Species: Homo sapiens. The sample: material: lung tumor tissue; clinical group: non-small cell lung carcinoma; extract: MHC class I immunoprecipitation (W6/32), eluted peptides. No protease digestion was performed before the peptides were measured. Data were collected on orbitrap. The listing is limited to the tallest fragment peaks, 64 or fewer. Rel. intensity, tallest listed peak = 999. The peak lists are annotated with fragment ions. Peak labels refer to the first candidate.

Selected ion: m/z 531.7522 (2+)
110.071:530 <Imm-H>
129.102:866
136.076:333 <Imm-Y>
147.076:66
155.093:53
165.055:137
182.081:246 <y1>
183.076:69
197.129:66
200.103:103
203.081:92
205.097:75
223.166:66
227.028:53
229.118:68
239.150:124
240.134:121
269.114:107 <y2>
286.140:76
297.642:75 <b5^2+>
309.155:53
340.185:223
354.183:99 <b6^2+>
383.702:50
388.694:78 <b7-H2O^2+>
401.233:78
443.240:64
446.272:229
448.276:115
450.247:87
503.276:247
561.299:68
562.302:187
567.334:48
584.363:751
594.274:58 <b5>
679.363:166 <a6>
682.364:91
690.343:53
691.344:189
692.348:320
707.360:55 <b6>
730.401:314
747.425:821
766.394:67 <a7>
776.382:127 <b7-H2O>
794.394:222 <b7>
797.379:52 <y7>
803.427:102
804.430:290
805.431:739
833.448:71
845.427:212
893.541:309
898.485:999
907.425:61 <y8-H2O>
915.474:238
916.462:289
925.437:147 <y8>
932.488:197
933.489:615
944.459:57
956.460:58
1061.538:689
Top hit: HQRDGLSSY
Confidence in the match: near certain, 99%
PTMs: none
Formula: C44H67N15O16
Calculated mass: 1061.4890 Da
Mass error: +0.8 ppm
Share of listed intensity explained: 18%
Bonds covered: 6 of 8
Organism: Homo sapiens
Observed mass: 1061.490 Da